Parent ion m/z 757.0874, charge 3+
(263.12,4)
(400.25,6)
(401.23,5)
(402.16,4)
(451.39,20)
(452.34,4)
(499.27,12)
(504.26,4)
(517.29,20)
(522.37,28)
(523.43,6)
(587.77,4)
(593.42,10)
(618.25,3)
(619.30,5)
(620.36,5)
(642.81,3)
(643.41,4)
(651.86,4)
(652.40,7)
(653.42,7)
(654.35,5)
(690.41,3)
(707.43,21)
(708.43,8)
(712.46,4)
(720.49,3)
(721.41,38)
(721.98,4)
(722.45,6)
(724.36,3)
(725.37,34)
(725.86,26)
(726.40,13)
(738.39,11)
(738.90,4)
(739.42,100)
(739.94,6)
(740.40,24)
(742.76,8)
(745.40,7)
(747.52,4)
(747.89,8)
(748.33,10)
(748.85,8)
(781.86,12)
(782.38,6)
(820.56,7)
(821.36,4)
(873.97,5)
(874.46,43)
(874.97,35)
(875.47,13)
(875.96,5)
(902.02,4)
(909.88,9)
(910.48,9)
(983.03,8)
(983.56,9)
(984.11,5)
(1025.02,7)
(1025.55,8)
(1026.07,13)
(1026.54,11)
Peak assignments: 874.46 [b13^2 or b5], 725.37 [b10^2], 522.37 [y2], 707.43 [y4], 451.39 [y1], 781.86 [b11^2], 593.42 [y3], 910.48 [b14^2], 708.43 [y4 M+1], 820.56 [y5], 745.40 [b4], 452.34 [y1 M+1], 651.86 [b9^2]
Sequence: (+304.21)-IDVLEGNEQFINAAK(+304.21) [high]
Mods: an iTRAQ 8-plex tag on the N-terminus and an iTRAQ 8-plex tag on K15
Molecular formula: C87[13C]14H165N25[15N]2O31
Calculated mass: 2268.2575 Da
Cleavages seen: 7 of 14
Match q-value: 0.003
Specificity: one end was not made by the enzyme

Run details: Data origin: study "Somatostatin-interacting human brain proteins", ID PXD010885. Sample organism: Homo sapiens. Experimental condition: material: brain frontal lobe extract; clinical group: non-dementia postmortem; extract: streptavidin affinity capture eluate with biotinylated somatostatin peptide baits; mixed baits: SST28, SST14, SST14Δ7–10 control. Enzyme used for proteolysis: trypsin. These are CID spectra acquired on Orbitrap Fusion ETD. Fragment masses are of low resolution, good to about 0.5 m/z.